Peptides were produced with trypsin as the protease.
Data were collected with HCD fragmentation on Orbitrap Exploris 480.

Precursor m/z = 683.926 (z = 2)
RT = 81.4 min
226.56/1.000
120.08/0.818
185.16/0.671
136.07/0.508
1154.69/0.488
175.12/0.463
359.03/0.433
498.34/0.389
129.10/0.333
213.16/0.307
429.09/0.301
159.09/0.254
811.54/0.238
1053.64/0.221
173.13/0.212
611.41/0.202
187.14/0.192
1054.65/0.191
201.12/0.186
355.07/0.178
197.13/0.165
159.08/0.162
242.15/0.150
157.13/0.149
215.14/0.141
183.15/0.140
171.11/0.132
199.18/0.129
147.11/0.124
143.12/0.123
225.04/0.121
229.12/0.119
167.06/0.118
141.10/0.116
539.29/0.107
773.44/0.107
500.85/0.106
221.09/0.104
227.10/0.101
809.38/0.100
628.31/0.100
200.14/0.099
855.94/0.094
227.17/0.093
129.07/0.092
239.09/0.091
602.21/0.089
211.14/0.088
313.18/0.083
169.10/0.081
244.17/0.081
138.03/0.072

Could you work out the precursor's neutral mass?
Applying (m/z − 1.00728) × 2 yields 1365.837 Da.

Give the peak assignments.
175.12: y1 +R, 498.34: y4 +PLL, 811.54: y7 +SLL, 1053.64: y10 +GGQ, 1154.69: y11 +T, 213.16: b2 +VI, 185.16: a2

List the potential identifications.
VITGGQSLLPLLR - 99%

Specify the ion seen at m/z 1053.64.
m/z 1053.64, ion y10, the last 10 residues (GGQSLLPLLR), charge 1+.